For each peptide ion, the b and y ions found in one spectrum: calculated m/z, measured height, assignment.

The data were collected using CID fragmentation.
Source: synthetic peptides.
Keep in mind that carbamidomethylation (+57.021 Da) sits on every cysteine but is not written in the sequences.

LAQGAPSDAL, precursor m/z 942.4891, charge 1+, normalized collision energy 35
313.187	2	b3
441.246	8	b5
502.251	100	y5
538.298	2	b6
573.288	6	y6
625.330	2	b7
630.309	7	y7
740.357	17	b8
758.368	19	y8
811.394	26	b9
829.405	2	y9

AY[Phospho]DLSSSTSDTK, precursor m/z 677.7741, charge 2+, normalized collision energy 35
248.160	8	y2
315.074	16	b2
363.187	6	y3
430.101	79	b3
450.219	15	y4
520.741	2	y10^2
543.185	32	b4
551.267	21	y5
630.217	27	b5
638.299	33	y6
642.256	14	y11^2
717.249	6	b6
725.331	65	y7
804.281	6	b7
812.363	100	y8
905.329	2	b8
925.447	22	y9
992.361	1	b9
1040.474	27	y10
1107.388	10	b10
1208.435	7	b11

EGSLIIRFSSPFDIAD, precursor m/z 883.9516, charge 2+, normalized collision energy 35
318.166	2	y3
433.193	2	y4
500.271	4	b5
502.282	1	b9^2
577.777	2	y10^2
580.261	2	y5
594.325	1	b11^2
613.356	5	b6
634.320	2	y11^2
667.859	3	b12^2
677.314	67	y6
690.862	6	y12^2
725.372	56	b13^2
747.404	7	y13^2
764.346	42	y7
769.457	24	b7
781.914	96	b14^2
790.920	10	y14^2
817.433	100	b15^2
819.430	7	y15^2
851.378	16	y8
916.525	8	b8
998.447	12	y9
1003.557	45	b9
1090.589	76	b10
1154.548	17	y10
1187.642	2	b11
1267.632	21	y11
1334.710	6	b12
1380.716	3	y12
1449.737	7	b13
1562.821	2	b14

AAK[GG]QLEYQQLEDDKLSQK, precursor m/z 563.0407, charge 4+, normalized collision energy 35
257.143	2	b4^2
275.171	1	y2
302.195	2	y5^2
313.685	9	b5^2
359.708	14	y6^2
362.203	1	y3
378.206	20	b6^2
385.219	8	b3
401.879	3	y10^3
417.222	6	y7^2
444.565	8	y11^3
459.738	13	b7^2
475.287	2	y4
481.743	15	y8^2
498.919	75	y12^3
513.278	12	b4
523.767	14	b8^2
538.285	36	y9^2
541.934	6	y13^3
579.628	17	y14^3
587.796	7	b9^2
602.314	42	y10^2
603.382	19	y5
622.314	5	y15^3
626.362	11	b5
629.986	1	b15^3
644.338	6	b10^2
658.997	14	b16^3
666.344	33	y11^2
703.027	100	y16^3
708.859	3	b11^2
718.409	2	y6
726.706	11	y17^3
747.875	92	y12^2
755.405	21	b6
766.373	5	b12^2
812.397	19	y13^2
868.939	9	y14^2
918.468	3	b7

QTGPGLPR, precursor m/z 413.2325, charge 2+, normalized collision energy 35
175.119	1	y1
230.114	6	b2
270.169	9	y5^2
272.172	100	y2
298.679	7	y6^2
385.256	4	y3
442.277	3	y4
539.330	4	y5
554.293	3	b6
596.352	14	y6

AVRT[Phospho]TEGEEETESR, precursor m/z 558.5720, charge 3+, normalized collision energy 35
171.113	3	b2
175.119	3	y1
246.624	4	y4^2
262.151	42	y2
311.146	7	y5^2
327.214	9	b3
369.663	19	b6^2
375.667	12	y6^2
391.194	45	y3
398.173	7	b7^2
440.188	6	y7^2
462.695	46	b8^2
468.699	32	y8^2
492.241	100	y4
508.228	8	b4
527.216	68	b9^2
533.220	17	y9^2
583.744	7	y10^2
591.737	65	b10^2
609.276	3	b5
621.284	83	y5
642.261	24	b11^2
706.782	17	b12^2
738.318	45	b6
750.326	55	y6
752.302	27	y12^2
795.340	14	b7
801.836	1	y13^2
879.369	2	y7
924.382	28	b8
936.391	12	y8
1053.425	6	b9
1182.467	2	b10

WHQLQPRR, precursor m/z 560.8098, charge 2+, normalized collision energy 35
175.119	37	y1
324.146	100	b2
331.220	4	y2
399.241	22	y6^2
428.273	37	y3
452.204	56	b3
467.770	56	y7^2
473.754	22	b7^2
565.288	7	b4
669.415	63	y5
693.347	33	b5
797.474	41	y6
946.501	81	b7

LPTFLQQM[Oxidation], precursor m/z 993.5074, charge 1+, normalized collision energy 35
294.112	3	y2
422.170	11	y3
459.260	16	b4
535.254	13	y4
572.344	16	b5
682.323	27	y5
700.403	55	b6
783.371	12	y6
828.461	100	b7
880.423	18	y7

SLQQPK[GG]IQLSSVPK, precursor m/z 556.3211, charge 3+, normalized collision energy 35
172.121	2	y3^2
201.123	12	b2
244.166	11	y2
315.695	1	y6^2
329.182	12	b3
343.234	3	y3
379.724	4	y7^2
398.719	6	b6^2
430.266	7	y4
436.266	18	y8^2
455.261	11	b7^2
457.241	28	b4
517.298	23	y5
519.291	15	b8^2
575.833	9	b9^2
605.861	100	y10^2
619.349	3	b10^2
630.382	28	y6
662.865	4	b11^2
669.891	37	y11^2
712.399	27	b12^2
733.920	95	y12^2
758.441	22	y7
760.925	3	b13^2
796.431	9	b6
871.525	7	y8
909.515	6	b7